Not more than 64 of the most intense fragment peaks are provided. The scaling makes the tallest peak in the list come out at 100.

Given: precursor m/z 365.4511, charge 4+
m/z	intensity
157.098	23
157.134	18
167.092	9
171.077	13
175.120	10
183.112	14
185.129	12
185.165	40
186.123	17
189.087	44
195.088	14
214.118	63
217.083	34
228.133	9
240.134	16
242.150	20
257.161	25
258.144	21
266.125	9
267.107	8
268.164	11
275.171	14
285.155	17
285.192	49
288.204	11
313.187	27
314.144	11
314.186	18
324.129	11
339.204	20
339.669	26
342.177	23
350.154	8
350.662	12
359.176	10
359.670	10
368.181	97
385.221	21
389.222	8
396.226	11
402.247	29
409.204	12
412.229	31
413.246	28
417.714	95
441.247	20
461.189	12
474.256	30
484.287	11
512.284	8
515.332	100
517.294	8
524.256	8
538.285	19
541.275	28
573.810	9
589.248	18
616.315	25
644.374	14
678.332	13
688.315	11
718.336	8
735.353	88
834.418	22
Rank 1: VGGVAGALVGHEHQK (99%)
Modifications: none; Molecular formula: C63H103N21O19; Precursor error: +0.9 ppm; Bond coverage: 12 of 14; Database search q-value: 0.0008; Protein's organism: Ramazzottius varieornatus; Peptide ends: one end was not made by the enzyme
Marked peaks: 157.098 -> b2, 157.134 -> AL-CO internal, 167.092 -> GH-CO internal, 185.129 -> AL internal, 186.123 -> a3, 195.088 -> GH internal, 214.118 -> b3, 228.133 -> GVA internal, 242.150 -> GAL internal, 257.161 -> y2-H2O, 258.144 -> y2-NH3, 266.125 -> HQ internal, 267.107 -> HE internal, 275.171 -> y2, 285.155 -> GGVA internal, 285.192 -> a4, 313.187 -> b4, 324.129 -> GHE internal, 339.669 -> y5^2, 359.176 -> y6-H2O^2, 359.670 -> y6-NH3^2, 368.181 -> y6^2, 409.204 -> y7-NH3^2, 412.229 -> y3, 417.714 -> y7^2, 441.247 -> b6, 461.189 -> GHEH internal, 474.256 -> y8^2, 484.287 -> a7, 512.284 -> b7, 538.285 -> y10^2, 541.275 -> y4, 573.810 -> y11^2, 678.332 -> y5, 718.336 -> y6-NH3, 735.353 -> y6, 834.418 -> y7

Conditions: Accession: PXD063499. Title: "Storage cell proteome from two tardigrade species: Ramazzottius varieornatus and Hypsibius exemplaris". The study covers Ramazzottius varieornatus and Hypsibius exemplaris. Recorded for this sample: material: storage cells; treatment: starved 48 h. The enzyme used for digestion was trypsin. Which instrument and fragmentation? Orbitrap Exploris 480 and HCD.